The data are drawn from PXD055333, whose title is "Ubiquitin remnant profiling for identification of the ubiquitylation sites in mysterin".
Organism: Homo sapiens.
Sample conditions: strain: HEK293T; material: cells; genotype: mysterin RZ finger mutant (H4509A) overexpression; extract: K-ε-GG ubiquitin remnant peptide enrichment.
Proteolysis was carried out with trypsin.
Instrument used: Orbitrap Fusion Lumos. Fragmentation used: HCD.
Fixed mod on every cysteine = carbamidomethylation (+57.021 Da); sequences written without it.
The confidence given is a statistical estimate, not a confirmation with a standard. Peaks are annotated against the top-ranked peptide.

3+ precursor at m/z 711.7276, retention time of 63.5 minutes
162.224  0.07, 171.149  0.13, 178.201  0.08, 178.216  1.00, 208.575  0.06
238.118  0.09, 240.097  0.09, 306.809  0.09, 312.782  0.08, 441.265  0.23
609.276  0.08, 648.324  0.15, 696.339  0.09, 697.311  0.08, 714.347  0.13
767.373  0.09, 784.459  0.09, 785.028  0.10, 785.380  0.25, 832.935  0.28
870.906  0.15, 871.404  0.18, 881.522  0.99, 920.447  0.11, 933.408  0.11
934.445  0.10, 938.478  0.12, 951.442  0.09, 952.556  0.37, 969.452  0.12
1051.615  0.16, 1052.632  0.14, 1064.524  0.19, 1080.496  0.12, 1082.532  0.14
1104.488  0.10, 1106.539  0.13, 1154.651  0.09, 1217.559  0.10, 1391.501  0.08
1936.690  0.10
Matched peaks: 441.265 = y(7)²⁺, 696.339 = b(7)-H2O, 697.311 = b(7)-NH3, 714.347 = b(7), 767.373 = b(8)-H2O, 784.459 = y(6), 785.380 = b(8), 881.522 = y(7), 951.442 = b(10)-H2O, 952.556 = y(8), 969.452 = b(10), 1051.615 = y(9), 1064.524 = b(11)-H2O, 1082.532 = b(11)
Sequence: QGQETAVAPSLVAPALNK(+114.04)PK (confidence 60%); alternatively QGQETAVAPSLVAPALNKPK(+114.04) (confidence 30%)
Organism: Homo sapiens